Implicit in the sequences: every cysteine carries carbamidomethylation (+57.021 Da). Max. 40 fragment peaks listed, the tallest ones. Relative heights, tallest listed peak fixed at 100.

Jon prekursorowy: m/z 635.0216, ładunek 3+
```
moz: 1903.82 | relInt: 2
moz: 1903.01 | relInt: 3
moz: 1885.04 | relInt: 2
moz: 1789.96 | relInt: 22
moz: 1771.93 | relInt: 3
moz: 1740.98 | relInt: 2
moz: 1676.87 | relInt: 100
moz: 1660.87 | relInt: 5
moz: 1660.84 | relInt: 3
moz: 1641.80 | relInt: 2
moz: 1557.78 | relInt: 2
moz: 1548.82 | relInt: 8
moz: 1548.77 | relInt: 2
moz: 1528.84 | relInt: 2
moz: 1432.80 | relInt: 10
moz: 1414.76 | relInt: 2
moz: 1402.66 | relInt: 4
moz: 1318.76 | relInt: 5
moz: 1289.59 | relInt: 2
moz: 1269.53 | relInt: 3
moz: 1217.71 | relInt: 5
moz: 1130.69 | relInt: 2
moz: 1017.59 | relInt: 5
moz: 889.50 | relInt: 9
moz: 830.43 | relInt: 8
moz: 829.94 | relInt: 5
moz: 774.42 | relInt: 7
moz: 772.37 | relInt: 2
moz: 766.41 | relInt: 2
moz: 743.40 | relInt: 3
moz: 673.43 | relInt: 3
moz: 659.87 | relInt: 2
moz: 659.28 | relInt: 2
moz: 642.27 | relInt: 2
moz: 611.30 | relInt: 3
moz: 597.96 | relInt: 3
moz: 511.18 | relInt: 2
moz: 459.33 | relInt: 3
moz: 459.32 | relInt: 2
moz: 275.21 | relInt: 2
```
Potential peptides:
- LIEDNTSLKSEVDALKK	confident
PTMs: none
Chemical formula: C82H143N21O30
Error: +6.3 ppm
Bonds covered: 12 of 16
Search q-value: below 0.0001
Protein match: Alanine--tRNA ligase (alaS, A0A3M7LAR5)
Protein positions: 733-749
Species: Chryseobacterium nematophagum
Precursor neutral mass: 1902.043 Da
Annotated peaks:
y2	275.21
y4	459.33
y6	673.43
y8	889.50
y9	1017.59
y10	1130.69
y11	1217.71
y12	1318.76
y12++	659.87
y13	1432.80
y14++	774.42
y15	1676.87
y16	1789.96
y15-H2O++	829.94
y15-NH3++	830.43
y16-H2O	1771.93

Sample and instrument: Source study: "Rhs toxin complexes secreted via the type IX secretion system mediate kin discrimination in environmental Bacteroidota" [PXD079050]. This sample is of Chryseobacterium nematophagum origin. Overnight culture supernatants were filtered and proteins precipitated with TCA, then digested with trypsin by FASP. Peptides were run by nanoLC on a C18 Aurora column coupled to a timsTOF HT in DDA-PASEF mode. Sample conditions: material: culture supernatant (secreted proteins); time: overnight culture; extract: TCA precipitation. The peptides come from proteins digested with trypsin. The data come from timsTOF HT.